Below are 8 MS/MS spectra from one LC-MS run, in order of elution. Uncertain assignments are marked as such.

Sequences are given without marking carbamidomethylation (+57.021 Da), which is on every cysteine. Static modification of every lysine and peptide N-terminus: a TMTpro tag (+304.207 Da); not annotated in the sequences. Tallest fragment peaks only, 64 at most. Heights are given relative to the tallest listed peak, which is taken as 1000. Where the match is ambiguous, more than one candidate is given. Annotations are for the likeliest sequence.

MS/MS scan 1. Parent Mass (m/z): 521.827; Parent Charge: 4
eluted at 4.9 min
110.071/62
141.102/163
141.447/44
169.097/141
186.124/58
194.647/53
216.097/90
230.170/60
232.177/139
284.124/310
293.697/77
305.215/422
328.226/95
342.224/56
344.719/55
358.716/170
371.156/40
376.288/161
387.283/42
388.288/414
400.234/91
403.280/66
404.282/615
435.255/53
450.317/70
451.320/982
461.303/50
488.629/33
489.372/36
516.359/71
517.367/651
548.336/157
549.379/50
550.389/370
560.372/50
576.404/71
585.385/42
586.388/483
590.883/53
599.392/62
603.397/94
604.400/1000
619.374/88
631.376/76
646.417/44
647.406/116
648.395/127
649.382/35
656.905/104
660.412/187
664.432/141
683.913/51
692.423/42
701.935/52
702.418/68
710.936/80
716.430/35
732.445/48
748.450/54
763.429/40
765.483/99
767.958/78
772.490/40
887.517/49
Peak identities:
451.320: y1
550.389: y2
664.432: y3
765.483: y4
599.392: y5^2+
656.905: y6^2+
692.423: y7^2+
404.282: b1
517.367: b2
604.400: b3
772.490: b5
887.517: b6
660.412: b7^2+
710.936: b8^2+
767.958: b9^2+
646.417: y3-H2O
647.406: y3-NH3
748.450: y4-NH3
590.883: y5-NH3^2+
648.395: y6-NH3^2+
683.913: y7-NH3^2+
732.445: y8-NH3^2+
586.388: b3-H2O
701.935: b8-H2O^2+
702.418: b8-NH3^2+
376.288: a1
489.372: a2
576.404: a3
141.102: int. PA-CO
169.097: int. PA
216.097: int. TN
284.124: int. PAD
371.156: int. SPAD
548.336: int. DK
619.374: int. ADK
631.376: int. DKT-H2O
649.382: int. DKT
716.430: int. PADK
763.429: int. DKTN
305.215: intact tag
Candidates, best first:
- VLSPADKTNVK, probability 0.99

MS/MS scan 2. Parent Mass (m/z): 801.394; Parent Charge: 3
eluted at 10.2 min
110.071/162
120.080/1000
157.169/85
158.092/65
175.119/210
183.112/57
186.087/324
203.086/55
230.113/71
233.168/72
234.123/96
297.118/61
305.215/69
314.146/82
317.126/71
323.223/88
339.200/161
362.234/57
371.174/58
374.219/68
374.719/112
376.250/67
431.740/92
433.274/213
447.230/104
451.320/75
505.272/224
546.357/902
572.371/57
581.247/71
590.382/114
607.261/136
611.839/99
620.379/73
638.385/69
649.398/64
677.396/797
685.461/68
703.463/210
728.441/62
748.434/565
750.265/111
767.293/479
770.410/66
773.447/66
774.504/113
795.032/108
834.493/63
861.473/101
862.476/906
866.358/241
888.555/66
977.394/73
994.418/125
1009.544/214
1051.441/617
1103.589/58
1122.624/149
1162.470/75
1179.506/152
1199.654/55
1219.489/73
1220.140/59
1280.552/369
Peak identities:
175.119: y1
447.230: y4
607.261: y5
767.293: y6
866.358: y7
994.418: y8
1051.441: y9
1179.506: y10
1280.552: y11
362.234: b1
433.274: b2
546.357: b3
677.396: b4
748.434: b5
862.476: b6
1009.544: b7
1122.624: b8
158.092: y1-NH3
750.265: y6-NH3
977.394: y8-NH3
1162.470: y10-NH3
581.247: y10-H2O^2+
649.398: a4
186.087: int. AN
203.086: int. MA
230.113: int. TQ
314.146: int. QGQ
317.126: int. MAN
120.080: immonium F
305.215: intact tag
Candidates, best first:
- GALMANFLTQGQVCCNGTR, probability 0.99

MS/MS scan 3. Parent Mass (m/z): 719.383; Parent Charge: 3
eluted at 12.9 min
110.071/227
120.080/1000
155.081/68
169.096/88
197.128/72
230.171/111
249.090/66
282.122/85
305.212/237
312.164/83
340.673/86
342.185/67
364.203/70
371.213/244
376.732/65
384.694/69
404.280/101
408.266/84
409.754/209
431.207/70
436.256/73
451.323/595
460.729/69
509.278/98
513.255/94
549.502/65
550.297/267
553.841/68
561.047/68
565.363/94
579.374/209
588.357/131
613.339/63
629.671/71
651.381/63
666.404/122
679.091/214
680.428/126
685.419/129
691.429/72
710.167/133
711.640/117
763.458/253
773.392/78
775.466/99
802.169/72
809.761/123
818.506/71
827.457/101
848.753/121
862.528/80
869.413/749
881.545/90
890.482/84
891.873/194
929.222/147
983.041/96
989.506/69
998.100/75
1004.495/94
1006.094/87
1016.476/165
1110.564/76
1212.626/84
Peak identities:
451.323: y1
579.374: y2
680.428: y3
827.457: y4
436.256: b1
550.297: b2
869.413: b5
1016.476: b6
763.458: y4-CH4SO
862.528: y5-CH4SO
1212.626: b8-H2O
408.266: a1
120.080: immonium F
305.212: intact tag
Candidates, best first:
- MNFGDFLTVM(ox)TQK, probability 0.99

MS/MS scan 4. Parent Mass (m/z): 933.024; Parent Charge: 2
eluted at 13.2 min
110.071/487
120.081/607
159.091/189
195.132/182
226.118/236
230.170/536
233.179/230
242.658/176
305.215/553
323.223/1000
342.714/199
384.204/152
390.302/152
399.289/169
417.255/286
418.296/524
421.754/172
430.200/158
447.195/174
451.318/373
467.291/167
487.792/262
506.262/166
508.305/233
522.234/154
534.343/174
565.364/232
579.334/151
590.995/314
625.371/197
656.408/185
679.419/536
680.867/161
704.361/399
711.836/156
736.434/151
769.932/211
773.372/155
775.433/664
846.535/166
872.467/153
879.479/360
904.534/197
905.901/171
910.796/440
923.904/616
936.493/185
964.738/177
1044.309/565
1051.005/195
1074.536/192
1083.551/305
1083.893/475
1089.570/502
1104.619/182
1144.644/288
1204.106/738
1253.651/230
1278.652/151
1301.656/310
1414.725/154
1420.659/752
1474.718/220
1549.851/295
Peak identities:
451.318: y1
418.296: b1
565.364: b2
679.419: b3
736.434: b4
1083.551: b7
1301.656: b9
1414.725: b10
936.493: b6-H2O
390.302: a1
120.081: immonium F
305.215: intact tag
Candidates, best first:
- LFNGSMEAFIK, probability 0.99

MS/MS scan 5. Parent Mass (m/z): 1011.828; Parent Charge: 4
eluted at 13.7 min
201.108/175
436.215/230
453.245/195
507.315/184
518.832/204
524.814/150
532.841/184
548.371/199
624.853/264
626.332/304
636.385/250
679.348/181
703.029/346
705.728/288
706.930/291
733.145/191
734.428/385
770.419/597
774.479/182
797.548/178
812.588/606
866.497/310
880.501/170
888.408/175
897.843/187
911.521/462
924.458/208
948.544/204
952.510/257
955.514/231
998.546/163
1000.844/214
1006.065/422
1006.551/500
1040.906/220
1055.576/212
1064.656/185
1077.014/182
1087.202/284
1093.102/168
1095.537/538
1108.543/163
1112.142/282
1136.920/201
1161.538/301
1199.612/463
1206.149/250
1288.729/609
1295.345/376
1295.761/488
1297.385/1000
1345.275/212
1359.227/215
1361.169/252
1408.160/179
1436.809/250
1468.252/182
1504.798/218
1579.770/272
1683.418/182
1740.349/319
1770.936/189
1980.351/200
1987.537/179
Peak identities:
734.428: y12^2+
948.544: y16^2+
1006.065: y17^2+
1055.576: y18^2+
1112.142: y19^2+
1288.729: y23^2+
1064.656: b4
532.841: b4^2+
911.521: b12^2+
Candidates, best first:
- KTPESFLGPNAALVDLDSLVSRPGPTPPGAK, probability 0.60
- other, probability 0.40

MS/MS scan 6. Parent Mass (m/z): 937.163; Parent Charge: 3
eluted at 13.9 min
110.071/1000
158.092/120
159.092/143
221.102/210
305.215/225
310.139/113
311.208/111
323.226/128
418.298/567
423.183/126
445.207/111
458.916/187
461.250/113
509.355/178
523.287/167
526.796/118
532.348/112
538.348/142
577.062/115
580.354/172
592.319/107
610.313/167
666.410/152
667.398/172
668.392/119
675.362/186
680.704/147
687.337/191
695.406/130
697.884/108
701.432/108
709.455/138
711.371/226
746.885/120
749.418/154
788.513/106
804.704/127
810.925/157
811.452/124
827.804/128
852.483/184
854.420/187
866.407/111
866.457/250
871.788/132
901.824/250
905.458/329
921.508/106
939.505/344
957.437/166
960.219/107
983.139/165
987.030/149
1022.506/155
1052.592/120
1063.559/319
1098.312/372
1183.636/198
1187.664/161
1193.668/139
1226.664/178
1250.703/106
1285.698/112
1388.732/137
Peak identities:
580.354: y2
667.398: y3
1388.732: y10
418.298: b1
666.410: b3
852.483: b5
939.505: b6
1052.592: b7
1183.636: b8
711.371: b10^2+
746.885: b11^2+
1022.506: b16^2+
749.418: y4-NH3
921.508: b6-H2O
110.071: immonium H
305.215: intact tag
Candidates, best first:
- LTFGESLMTHAMTFTAVSEK, probability 0.99

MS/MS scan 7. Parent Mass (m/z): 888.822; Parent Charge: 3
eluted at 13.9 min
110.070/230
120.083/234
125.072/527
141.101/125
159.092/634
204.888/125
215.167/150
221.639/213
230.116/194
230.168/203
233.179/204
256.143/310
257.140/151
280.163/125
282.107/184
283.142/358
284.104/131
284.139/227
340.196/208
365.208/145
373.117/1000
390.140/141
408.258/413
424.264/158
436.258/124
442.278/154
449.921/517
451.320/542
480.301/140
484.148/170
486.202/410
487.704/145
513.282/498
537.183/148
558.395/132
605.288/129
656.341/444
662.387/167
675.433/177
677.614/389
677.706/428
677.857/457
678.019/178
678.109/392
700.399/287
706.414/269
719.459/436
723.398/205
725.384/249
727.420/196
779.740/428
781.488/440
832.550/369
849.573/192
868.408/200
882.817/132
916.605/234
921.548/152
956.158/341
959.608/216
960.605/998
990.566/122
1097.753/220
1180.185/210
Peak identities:
451.320: y1
781.488: y4
719.459: b4
832.550: b5
960.605: b6
882.817: p-H2O^3+
120.083: immonium F
Candidates, best first:
- ITTVLQPCDLFYQTTQK, probability 0.90

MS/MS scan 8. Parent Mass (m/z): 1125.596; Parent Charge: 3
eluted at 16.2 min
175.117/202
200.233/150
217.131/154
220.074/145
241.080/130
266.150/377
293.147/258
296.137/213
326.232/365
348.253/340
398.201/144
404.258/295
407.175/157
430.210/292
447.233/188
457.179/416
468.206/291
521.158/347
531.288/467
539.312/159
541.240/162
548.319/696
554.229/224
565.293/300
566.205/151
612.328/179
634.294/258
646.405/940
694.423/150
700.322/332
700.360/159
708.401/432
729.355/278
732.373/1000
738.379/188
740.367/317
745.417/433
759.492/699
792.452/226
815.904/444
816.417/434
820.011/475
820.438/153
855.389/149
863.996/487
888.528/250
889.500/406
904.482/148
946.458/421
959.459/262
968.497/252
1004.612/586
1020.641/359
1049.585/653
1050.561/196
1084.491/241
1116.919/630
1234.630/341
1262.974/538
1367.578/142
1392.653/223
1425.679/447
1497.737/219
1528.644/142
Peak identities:
175.117: y1
548.319: y4
792.452: y6
889.500: y7
815.904: y14^2+
646.405: b3
759.492: b4
531.288: y4-NH3
266.150: y4-NH3^2+
398.201: int. PVSN
430.210: int. PFQG
Candidates, best first:
- DILLPFQGQLDSIPVSNPSCPMIPLYR, probability 0.90

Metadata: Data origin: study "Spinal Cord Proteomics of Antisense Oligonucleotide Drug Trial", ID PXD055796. The sample analysed here came from Homo sapiens. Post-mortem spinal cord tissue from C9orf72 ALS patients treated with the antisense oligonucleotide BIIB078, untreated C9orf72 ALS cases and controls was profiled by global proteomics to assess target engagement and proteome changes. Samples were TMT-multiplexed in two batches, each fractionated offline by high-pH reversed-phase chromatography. Sample conditions: run type: fraction series; material: spinal cord tissue; extract: high-pH reversed-phase peptide fraction; fraction: 28. Enzyme: trypsin. Setup: Orbitrap Astral, HCD.